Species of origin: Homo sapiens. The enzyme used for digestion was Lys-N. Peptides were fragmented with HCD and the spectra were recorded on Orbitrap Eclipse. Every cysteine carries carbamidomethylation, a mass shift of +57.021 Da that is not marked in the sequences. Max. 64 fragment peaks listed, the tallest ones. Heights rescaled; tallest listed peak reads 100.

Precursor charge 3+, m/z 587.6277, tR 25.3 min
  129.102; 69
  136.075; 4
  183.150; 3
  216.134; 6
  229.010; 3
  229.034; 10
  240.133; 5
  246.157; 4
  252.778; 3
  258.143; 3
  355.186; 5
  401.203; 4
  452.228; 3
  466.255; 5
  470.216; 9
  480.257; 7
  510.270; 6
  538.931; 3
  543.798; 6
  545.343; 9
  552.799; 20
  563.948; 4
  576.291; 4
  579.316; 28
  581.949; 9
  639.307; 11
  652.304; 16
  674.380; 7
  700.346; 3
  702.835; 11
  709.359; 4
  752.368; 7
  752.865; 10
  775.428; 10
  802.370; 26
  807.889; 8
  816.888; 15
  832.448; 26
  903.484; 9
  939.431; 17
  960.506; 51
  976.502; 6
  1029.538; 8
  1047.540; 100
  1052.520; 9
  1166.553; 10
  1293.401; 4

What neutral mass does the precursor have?
1759.861 Da; that is (m/z − 1.00728) times 3.

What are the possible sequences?
KEVTHNIHYETYRA (confident, 99%)

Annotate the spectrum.
| m/z | ion |
|---|---|
| 802.370 | y6 |
| 939.431 | y7 |
| 652.304 | y10^2 |
| 816.888 | y13^2 |
| 639.307 | y5 |
| 702.835 | y11^2 |
| 752.865 | y12^2 iso1 |
| 1166.553 | y9 |
| 470.216 | y7^2 |
| 581.949 | p-17^3 |
| 1052.520 | y8 |
| 807.889 | y13-18^2 |
| 752.368 | y12^2 |
| 480.257 | b8^2 |
| 510.270 | y4 |
| 240.133 | b2-18 |
| 355.186 | b6^2 |
| 709.359 | b6 |
| 136.075 | Imm-Y |
| 246.157 | y2 |
| 258.143 | b2 |
Looks chimeric with: KSGAGTELSVRA, 2+, precursor 588.32. Ions: b2 216.134, y5 545.343, y6 674.380, y7 775.428, y8 832.448, y9 903.484, y10 960.506, y11 1047.540